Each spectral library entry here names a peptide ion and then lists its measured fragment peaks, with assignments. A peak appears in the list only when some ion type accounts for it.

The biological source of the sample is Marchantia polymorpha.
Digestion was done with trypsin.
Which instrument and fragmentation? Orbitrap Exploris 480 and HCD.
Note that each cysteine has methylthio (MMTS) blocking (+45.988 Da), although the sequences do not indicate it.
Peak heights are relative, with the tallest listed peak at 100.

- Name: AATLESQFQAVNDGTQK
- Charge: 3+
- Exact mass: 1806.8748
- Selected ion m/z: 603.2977
ProductMz, Intensity, assignment
120.081, 100, Imm-F
129.102, 11, y1-H2O
143.081, 26, b2
147.112, 7, y1
187.144, 19, internal TL-CO
215.139, 16, internal TL
216.097, 17, internal SQ
226.118, 18, b3-H2O
243.133, 8, internal LE
244.129, 20, b3
257.160, 6, y2-H2O
258.144, 10, y2-NH3
275.171, 9, y2
276.134, 15, internal QF
339.202, 11, b4-H2O
344.181, 7, internal TLE
376.218, 8, y3
415.228, 8, y4-H2O
433.240, 27, y4
468.244, 9, b5-H2O
486.256, 8, b5
548.266, 19, y5
555.274, 5, b6-H2O
644.298, 5, y6-H2O
645.283, 10, y6-NH3
662.309, 59, y6
683.335, 21, b7-H2O
701.346, 9, b7
761.378, 38, y7
830.406, 5, b8-H2O
832.414, 56, y8
943.447, 17, y9-NH3
960.471, 11, y9
1107.544, 10, y10
Estimated confidence: secure, 99%